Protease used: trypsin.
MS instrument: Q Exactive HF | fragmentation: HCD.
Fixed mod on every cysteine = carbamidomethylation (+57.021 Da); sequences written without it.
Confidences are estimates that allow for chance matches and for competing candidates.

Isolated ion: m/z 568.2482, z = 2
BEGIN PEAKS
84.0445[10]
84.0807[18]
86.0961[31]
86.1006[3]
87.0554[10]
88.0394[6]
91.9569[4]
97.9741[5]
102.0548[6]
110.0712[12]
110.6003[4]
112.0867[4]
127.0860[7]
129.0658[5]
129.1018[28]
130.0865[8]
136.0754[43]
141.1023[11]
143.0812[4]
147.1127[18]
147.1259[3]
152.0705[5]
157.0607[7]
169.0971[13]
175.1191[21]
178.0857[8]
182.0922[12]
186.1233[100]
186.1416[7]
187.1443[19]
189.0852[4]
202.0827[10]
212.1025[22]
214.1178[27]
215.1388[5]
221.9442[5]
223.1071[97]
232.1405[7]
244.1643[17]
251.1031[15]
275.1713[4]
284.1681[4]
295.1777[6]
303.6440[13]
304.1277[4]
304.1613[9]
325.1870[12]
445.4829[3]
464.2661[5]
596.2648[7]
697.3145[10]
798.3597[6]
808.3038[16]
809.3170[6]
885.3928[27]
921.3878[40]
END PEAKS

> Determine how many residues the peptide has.
Residues: 9.

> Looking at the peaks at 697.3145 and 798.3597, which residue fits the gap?
The residue matching the gap of 101.0452 is threonine (T), residue mass 101.0477.

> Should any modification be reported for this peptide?
None to report.

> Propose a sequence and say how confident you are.
  SYSTTYEER: 99%

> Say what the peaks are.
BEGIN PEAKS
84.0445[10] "E-H2O immonium"
84.0807[18] "unknown"
86.0961[31] "unknown"
86.1006[3] "unknown"
87.0554[10] "unknown"
88.0394[6] "unknown"
91.9569[4] "unknown"
97.9741[5] "unknown"
102.0548[6] "E immonium"
110.0712[12] "unknown"
110.6003[4] "unknown"
112.0867[4] "R-NH3 immonium"
127.0860[7] "unknown"
129.0658[5] "unknown"
129.1018[28] "unknown"
130.0865[8] "unknown"
136.0754[43] "Y immonium"
141.1023[11] "unknown"
143.0812[4] "unknown"
147.1127[18] "unknown"
147.1259[3] "unknown"
152.0705[5] "unknown"
157.0607[7] "unknown"
169.0971[13] "unknown"
175.1191[21] "y1"
178.0857[8] "unknown"
182.0922[12] "unknown"
186.1233[100] "unknown"
186.1416[7] "unknown"
187.1443[19] "unknown"
189.0852[4] "unknown"
202.0827[10] "unknown"
212.1025[22] "unknown"
214.1178[27] "unknown"
215.1388[5] "unknown"
221.9442[5] "unknown"
223.1071[97] "a2"
232.1405[7] "unknown"
244.1643[17] "unknown"
251.1031[15] "b2"
275.1713[4] "unknown"
284.1681[4] "unknown"
295.1777[6] "unknown"
303.6440[13] "unknown"
304.1277[4] "unknown"
304.1613[9] "y2"
325.1870[12] "unknown"
445.4829[3] "unknown"
464.2661[5] "unknown"
596.2648[7] "y4"
697.3145[10] "y5"
798.3597[6] "y6"
808.3038[16] "unknown"
809.3170[6] "unknown"
885.3928[27] "y7"
921.3878[40] "unknown"
END PEAKS

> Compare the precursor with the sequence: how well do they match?
Theoretical m/z = 568.2487, thus error = -1.0 ppm.

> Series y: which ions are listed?
y1, y2, y4, y5, y6 and y7.

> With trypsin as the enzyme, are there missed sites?
None.

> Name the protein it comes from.
Neutral amino acid transporter B(0) (SLC1A5, Q15758, Homo sapiens), residues 203 to 211.